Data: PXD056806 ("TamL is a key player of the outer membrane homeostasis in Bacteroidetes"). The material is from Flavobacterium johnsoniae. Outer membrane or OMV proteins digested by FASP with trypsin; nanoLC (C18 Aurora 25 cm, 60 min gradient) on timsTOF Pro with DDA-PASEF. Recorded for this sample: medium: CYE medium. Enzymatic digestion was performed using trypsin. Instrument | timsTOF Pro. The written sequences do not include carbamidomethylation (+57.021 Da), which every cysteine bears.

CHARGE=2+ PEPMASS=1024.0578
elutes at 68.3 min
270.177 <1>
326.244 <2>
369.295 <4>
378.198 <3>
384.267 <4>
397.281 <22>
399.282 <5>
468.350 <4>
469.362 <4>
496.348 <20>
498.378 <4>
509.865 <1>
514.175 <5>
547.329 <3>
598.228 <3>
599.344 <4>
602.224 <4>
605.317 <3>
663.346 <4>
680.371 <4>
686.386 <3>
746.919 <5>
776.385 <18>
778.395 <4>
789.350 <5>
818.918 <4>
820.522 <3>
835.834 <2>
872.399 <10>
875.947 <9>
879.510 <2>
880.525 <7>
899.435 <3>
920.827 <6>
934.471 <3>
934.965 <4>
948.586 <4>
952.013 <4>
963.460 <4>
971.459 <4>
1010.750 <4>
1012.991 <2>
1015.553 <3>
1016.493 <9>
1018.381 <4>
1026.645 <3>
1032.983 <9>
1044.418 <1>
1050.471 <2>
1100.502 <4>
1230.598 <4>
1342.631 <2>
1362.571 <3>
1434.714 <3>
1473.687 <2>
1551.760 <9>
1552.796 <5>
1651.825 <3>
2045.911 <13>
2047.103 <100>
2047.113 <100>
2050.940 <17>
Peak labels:
872.399 → y8
971.459 → y9
1551.760 → y15
776.385 → y15²⁺
397.281 → b4
496.348 → b5
820.522 → b8
948.586 → b9
468.350 → a5
2047.103 → p
Candidate peptides: {"LLAVVPLNQGAVTTSGSYEK": 0.90}
Elemental formula: C91H151N23O30 | Monoisotopic mass: 2046.0997 Da | Precursor mass error: +0.6 ppm | Share of listed intensity explained: 38% | Protein: FAD:protein FMN transferase (Fjoh_4070, A5FCI5) | Species: Flavobacterium johnsoniae | Precursor neutral mass: 2046.101 Da | Order not shown by the fragments: L1-V4, P6-N8, G10-A11, T13-K20